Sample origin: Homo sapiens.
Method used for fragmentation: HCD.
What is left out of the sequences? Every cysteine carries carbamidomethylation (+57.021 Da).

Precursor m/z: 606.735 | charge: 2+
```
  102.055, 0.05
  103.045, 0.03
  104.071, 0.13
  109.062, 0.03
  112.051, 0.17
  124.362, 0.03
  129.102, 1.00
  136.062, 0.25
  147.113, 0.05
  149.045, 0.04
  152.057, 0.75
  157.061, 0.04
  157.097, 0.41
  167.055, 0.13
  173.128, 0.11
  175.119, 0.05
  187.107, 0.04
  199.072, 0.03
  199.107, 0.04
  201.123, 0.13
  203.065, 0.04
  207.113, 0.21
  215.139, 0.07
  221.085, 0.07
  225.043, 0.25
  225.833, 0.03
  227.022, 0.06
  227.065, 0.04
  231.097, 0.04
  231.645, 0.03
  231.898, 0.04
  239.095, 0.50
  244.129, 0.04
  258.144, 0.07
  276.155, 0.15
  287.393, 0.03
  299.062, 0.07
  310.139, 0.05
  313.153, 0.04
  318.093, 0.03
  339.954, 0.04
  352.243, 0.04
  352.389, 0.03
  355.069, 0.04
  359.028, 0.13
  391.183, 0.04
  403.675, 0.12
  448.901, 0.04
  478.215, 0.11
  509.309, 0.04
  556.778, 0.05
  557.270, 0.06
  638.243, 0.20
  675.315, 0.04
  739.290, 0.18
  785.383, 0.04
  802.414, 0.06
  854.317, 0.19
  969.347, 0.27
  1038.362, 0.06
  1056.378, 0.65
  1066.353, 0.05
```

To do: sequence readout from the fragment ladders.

With a charge of 2+, the precursor at m/z 606.735 amounts to 1211.455 Da as a neutral molecule.

y series read C-terminus first; origin at water plus a proton (19.018):
y1 147.113: +128.095 = K
y2 276.155: +129.042 = E
y3 391.183: +115.028 = D
y4 478.215: +87.032 = S
y5 638.243: +160.028 = C(+57.02)
y6 739.290: +101.047 = T
y7 854.317: +115.027 = D
y8 969.347: +115.030 = D
y9 1056.378: +87.031 = S
End of the y ladder to MH+: 156.08 = possibly R, or G + V (order not shown)

The b ions, taken from the N-terminus, build up from a proton (1.007):
b(n) 157.097: +156.090 = possibly R, or G + V (order not shown)
b(n) 244.129: +87.032 = S
b(n) 1066.353: +822.224 = a stretch of undetermined residues
From the last b ion to the whole peptide (MH+ - H2O): 128.10 = K

Partial sequence: [156.090 Da]SDDTCSDEK.

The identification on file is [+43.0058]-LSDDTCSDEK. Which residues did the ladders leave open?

[+43.0058]-L weighs 156.090, for the gap of 156.090.
The peptide's calculated mass is 1211.461 Da.

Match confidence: high
Peak identities: 129.102 a1, 1056.378 y9, 157.097 b1, 969.347 y8, 638.243 y5, 854.317 y7, 739.290 y6, 276.155 y2, 478.215 y4, 258.144 y2-H2O, 1038.362 y9-H2O, 147.113 y1, 102.055 immonium E, 1066.353 b9, 391.183 y3, 203.065 internal SD, 244.129 b2, 318.093 internal SDD